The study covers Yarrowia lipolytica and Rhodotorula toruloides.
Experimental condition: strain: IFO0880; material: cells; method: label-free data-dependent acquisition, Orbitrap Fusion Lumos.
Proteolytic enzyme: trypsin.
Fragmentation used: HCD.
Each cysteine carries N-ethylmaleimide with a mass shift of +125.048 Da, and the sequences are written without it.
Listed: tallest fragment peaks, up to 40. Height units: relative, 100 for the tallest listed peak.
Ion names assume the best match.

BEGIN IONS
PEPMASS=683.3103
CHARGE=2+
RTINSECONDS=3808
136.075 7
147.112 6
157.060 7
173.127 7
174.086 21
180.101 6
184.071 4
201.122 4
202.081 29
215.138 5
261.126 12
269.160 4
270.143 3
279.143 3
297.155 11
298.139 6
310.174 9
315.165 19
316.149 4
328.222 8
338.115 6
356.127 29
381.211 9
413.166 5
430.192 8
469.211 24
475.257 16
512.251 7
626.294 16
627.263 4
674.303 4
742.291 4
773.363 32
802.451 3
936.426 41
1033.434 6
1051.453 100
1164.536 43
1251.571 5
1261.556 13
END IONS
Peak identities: imm Y at 136.075 | y1 at 147.112 | internal SL-CO at 173.127 | a2 at 174.086 | b2-H2O at 184.071 | internal SL at 201.122 | b2 at 202.081 | b3-H2O at 297.155 | b3-NH3 at 298.139 | y2 at 310.174 | b3 at 315.165 | internal SLD at 316.149 | y3 at 381.211 | b4-NH3 at 413.166 | b4 at 430.192 | y4 at 512.251 | y5 at 626.294 | precursor-H2O++ at 674.303 | y6 at 773.363 | y7 at 936.426 | y8-H2O at 1033.434 | y8 at 1051.453 | y9 at 1164.536 | y10 at 1251.571
Best candidate: NSLDYFNMAYK
How sure: high, 99%
Modified residues: none; Calculated mass: 1364.6071 Da; Mass error: -0.8 ppm; Matched intensity: 73%; Precursor neutral mass: 1364.606 Da